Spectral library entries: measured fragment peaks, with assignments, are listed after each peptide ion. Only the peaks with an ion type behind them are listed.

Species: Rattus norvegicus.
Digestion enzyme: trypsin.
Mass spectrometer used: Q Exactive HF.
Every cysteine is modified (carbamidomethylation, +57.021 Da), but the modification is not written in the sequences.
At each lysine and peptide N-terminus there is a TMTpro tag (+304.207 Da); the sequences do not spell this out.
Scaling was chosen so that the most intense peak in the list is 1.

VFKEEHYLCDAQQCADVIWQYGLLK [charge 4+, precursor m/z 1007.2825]
159.092 (0.075) <immonium W>
315.145 (0.034) <internal WQ>
347.102 (0.028) <internal CDA>
451.320 (0.208) <y(1)>
564.404 (0.177) <y(2)>
677.489 (0.052) <y(3)>
734.510 (0.212) <y(4)>
897.573 (0.157) <y(5)>
1025.632 (0.045) <y(6)>
1112.697 (0.023) <b(4)>
1211.712 (0.048) <y(7)>
1241.740 (0.037) <b(5)>
1378.798 (0.097) <b(6)>
1513.867 (0.024) <a(7)>
1541.862 (0.099) <b(7)>
1654.947 (0.098) <b(8)>
1814.976 (0.046) <b(9)>
1930.003 (0.190) <b(10)>
2001.041 (0.137) <b(11)>
2101.105 (0.044) <a(12)>
2129.099 (0.232) <b(12)>
2229.165 (0.031) <a(13)>
2257.158 (0.219) <b(13)>
2389.194 (0.059) <a(14)>
2417.188 (0.096) <b(14)>
2488.225 (0.066) <b(15)>
2585.229 (0.023) <b(16)-H2O>
2586.229 (0.133) <b(16)-NH3>
2603.251 (1.000) <b(16)>
2674.325 (0.085) <a(17)>
2685.299 (0.024) <b(17)-NH3>
2702.320 (0.229) <b(17)>
2815.404 (0.076) <b(18)>
Conf.: 99%

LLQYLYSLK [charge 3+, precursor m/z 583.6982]
136.076 (0.914) <immonium Y>
223.108 (0.028) <internal YS-CO>
233.092 (0.013) <internal YS-H2O>
249.160 (0.047) <internal YL-CO>
251.103 (0.026) <internal YS>
277.155 (0.021) <internal YL>
305.214 (0.045) <cleaved tag>
390.304 (0.037) <a(1)>
418.298 (0.235) <b(1)>
451.320 (0.469) <y(1)>
531.383 (0.329) <b(2)>
564.404 (0.218) <y(2)>
631.447 (0.046) <a(3)>
633.425 (0.024) <y(3)-H2O>
651.436 (0.373) <y(3)>
659.441 (1.000) <b(3)>
794.510 (0.114) <a(4)>
796.488 (0.037) <y(4)-H2O>
805.477 (0.016) <b(4)-NH3>
814.499 (0.287) <y(4)>
822.504 (0.727) <b(4)>
907.592 (0.029) <a(5)>
927.583 (0.027) <y(5)>
935.588 (0.187) <b(5)>
1167.673 (0.035) <b(7)-H2O>
Conf.: 99%

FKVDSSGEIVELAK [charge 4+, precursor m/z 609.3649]
120.081 (0.021) <immonium F>
187.071 (0.015) <internal GE>
201.123 (0.012) <internal VE-CO>
229.118 (0.028) <internal VE>
305.214 (0.020) <cleaved tag>
451.320 (0.222) <y(1)>
522.357 (0.265) <y(2)>
635.441 (0.095) <y(3)>
746.473 (0.021) <y(4)-H2O>
764.484 (0.076) <y(4)>
863.552 (0.018) <y(5)>
884.585 (0.032) <b(2)>
983.653 (0.033) <b(3)>
1098.680 (0.116) <b(4)>
1185.712 (0.043) <b(5)>
1254.733 (0.014) <b(6)-H2O>
1272.745 (0.063) <b(6)>
1311.755 (0.025) <b(7)-H2O>
1329.766 (0.140) <b(7)>
1430.814 (0.118) <a(8)>
1440.795 (0.015) <b(8)-H2O>
1458.808 (1.000) <b(8)>
1543.897 (0.059) <a(9)>
1553.881 (0.013) <b(9)-H2O>
1571.892 (0.419) <b(9)>
1670.960 (0.107) <b(10)>
1800.002 (0.109) <b(11)>
Conf.: 99%

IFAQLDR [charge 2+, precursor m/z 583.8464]
120.081 (0.084) <immonium F>
158.092 (0.058) <y(1)-NH3>
175.119 (0.550) <y(1)>
273.119 (0.050) <y(2)-NH3>
305.214 (0.060) <cleaved tag>
390.304 (0.059) <a(1)>
418.298 (0.151) <b(1)>
565.367 (0.126) <b(2)>
602.325 (0.048) <y(5)>
636.404 (0.151) <b(3)>
749.394 (0.127) <y(6)>
764.463 (0.150) <b(4)>
992.579 (0.075) <b(6)>
1166.685 (1.000) <precursor>
Conf.: 99%

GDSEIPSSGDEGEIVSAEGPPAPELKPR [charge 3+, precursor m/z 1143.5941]
272.172 (0.067) <y(2)>
444.172 (0.055) <internal PSSGD>
477.263 (0.071) <b(2)>
573.215 (0.057) <internal PSSGDE>
693.338 (0.325) <b(4)>
778.427 (0.094) <a(5)>
806.421 (1.000) <b(5)>
817.557 (0.055) <y(4)>
990.507 (0.072) <b(7)>
1043.654 (0.294) <y(6)>
1077.538 (0.046) <b(8)>
1211.745 (0.190) <y(8)>
1249.588 (0.077) <b(10)>
1308.797 (0.628) <y(9)>
1365.818 (0.581) <y(10)>
1378.630 (0.053) <b(11)>
1494.861 (0.207) <y(11)>
1564.696 (0.153) <b(13)>
1565.898 (0.148) <y(12)>
1652.929 (0.360) <y(13)>
1677.779 (0.047) <b(14)>
1751.998 (0.177) <y(14)>
1865.083 (0.063) <y(15)>
Conf.: 99%